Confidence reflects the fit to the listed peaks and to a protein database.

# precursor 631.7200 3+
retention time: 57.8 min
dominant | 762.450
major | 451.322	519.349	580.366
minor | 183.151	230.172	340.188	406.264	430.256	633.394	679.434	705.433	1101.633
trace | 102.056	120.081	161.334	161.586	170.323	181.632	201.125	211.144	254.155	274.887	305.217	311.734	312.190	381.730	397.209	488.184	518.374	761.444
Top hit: [+304.2071]-TIWGPLELVEK[+304.2071]
Confidence: confident
Mods: a TMTpro tag on the N-terminus and a TMTpro tag on K11
Formula: C77[13C]14H147N15[15N]4O23
Theoretical neutral mass: 1892.1268 Da
Precursor error: +6.0 ppm
Bond coverage: 8 of 10
Protein: RUN and FYVE domain-containing protein 2 (Rufy2, Q8R4C2)
Organism: Mus musculus
Residues the ladder does not order: P5-E7
What each peak is: 451.322 y1; 580.366 y2; 679.434 y3; 406.264 b1; 519.349 b2; 705.433 b3; 762.450 b4; 1101.633 b7; 183.151 int(PL-CO); 211.144 int(PL); 340.188 int(PLE); 397.209 int(GPLE); 102.056 imm E; 305.217 cleaved tag

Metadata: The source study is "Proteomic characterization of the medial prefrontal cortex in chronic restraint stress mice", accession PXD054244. Species of origin: Mus musculus. Experimental condition: material: medial prefrontal cortex. Protease used: trypsin. MS instrument: Orbitrap Fusion Lumos.